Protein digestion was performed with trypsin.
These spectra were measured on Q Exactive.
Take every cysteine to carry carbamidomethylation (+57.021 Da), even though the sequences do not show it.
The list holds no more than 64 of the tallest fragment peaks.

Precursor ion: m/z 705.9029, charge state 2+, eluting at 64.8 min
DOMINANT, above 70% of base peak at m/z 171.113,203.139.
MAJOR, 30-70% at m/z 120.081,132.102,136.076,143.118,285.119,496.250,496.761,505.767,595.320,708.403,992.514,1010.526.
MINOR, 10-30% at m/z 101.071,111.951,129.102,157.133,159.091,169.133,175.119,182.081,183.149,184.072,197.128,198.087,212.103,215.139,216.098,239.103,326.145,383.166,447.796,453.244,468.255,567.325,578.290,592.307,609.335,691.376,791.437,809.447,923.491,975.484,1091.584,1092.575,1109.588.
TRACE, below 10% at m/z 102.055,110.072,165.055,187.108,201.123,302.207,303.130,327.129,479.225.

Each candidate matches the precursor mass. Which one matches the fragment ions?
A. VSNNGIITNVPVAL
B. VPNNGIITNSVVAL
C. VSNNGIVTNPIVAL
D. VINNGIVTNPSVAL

B, peptide VPNNGIITNSVVAL.

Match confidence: 99%
Identified fragments:
| m/z | ion |
|---|---|
| 132.102 | y1+ |
| 169.133 | a2+ |
| 197.128 | b2+ |
| 203.139 | y2+ |
| 285.119 | int TNS-H2O |
| 302.207 | y3+ |
| 303.130 | int TNS |
| 326.145 | int PNN |
| 383.166 | int PNNG |
| 496.250 | int PNNGI |
| 567.325 | a6+ |
| 578.290 | b6-NH3+ |
| 595.320 | b6+ |
| 609.335 | int PNNGII |
| 691.376 | b7-NH3+ |
| 708.403 | b7+ |
| 791.437 | b8-H2O+ |
| 809.447 | b8+ |
| 923.491 | b9+ |
| 992.514 | b10-H2O+ |
| 1010.526 | b10+ |
| 1091.584 | b11-H2O+ |
| 1092.575 | b11-NH3+ |
| 1109.588 | b11+ |